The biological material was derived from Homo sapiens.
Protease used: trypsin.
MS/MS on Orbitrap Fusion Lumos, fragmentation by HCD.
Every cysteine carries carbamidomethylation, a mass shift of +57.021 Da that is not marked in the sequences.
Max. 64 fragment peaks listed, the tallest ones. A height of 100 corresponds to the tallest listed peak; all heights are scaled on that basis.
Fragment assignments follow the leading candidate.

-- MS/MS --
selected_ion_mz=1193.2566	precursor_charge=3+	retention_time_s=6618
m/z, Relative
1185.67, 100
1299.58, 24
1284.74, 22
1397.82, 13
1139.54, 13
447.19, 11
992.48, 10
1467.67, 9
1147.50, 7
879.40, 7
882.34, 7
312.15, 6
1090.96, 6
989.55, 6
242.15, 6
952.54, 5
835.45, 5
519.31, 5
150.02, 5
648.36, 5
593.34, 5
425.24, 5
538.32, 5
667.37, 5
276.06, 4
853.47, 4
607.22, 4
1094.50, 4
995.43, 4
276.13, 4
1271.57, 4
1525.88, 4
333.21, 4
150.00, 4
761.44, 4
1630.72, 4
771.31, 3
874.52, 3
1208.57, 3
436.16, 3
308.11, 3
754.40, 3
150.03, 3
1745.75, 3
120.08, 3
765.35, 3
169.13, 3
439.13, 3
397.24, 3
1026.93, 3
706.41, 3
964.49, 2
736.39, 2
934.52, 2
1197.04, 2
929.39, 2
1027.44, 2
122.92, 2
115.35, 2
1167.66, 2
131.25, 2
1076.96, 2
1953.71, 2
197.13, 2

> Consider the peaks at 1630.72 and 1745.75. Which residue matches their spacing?
The residue mass of aspartate (D) is 115.03, which matches the gap of 115.03.

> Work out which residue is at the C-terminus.
K, that is, lysine.

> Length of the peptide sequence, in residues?
31 amino acid residues.

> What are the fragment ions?
333.21 [y(3)], 519.31 [y(5)], 648.36 [y(6)], 761.44 [y(7)], 874.52 [y(8)], 989.55 [y(9)], 1185.67 [y(11)], 593.34 [y(11)²⁺], 1284.74 [y(12)], 1397.82 [y(13)], 1525.88 [y(14)], 242.15 [b(2)], 765.35 [b(7)], 879.40 [b(8)], 992.48 [b(9)], 1139.54 [b(10)], 1299.58 [b(11)], 1467.67 [b(13)], 1630.72 [b(14)], 1745.75 [b(15)], 1026.93 [b(17)²⁺], 1090.96 [b(18)²⁺], 1147.50 [b(19)²⁺], 1197.04 [b(20)²⁺], 1167.66 [y(11)-H2O], 1271.57 [a(11)], 169.13 [int VP-CO], 197.13 [int VP], 276.06 [int DC], 276.13 [int FQ], 308.11 [int FC], 312.15 [int PVD], 425.24 [int PVDI], 436.16 [int CFQ], 439.13 [int YDC], 447.19 [int PAYD], 538.32 [int PVDII], 607.22 [int PAYDC], 667.37 [int PVDIIE], 120.08 [imm. F]

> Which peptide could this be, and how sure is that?
IQEGEAHNIFCPAYDCFQLVPVDIIESVVSK [fairly confident]

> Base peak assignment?
The identity of the m/z 1185.67 peak is y(11): the last 11 residues (PVDIIESVVSK), charge 1+.

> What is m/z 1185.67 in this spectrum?
Peak at m/z 1185.67, assigned y(11): the last 11 residues (PVDIIESVVSK), charge 1+.

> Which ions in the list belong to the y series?
y3, y5, y6, y7, y8, y9, y11, y12, y13 and y14.

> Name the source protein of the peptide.
Ankyrin repeat and IBR domain-containing protein 1 (ANKIB1, Q9P2G1), residues 368 to 398.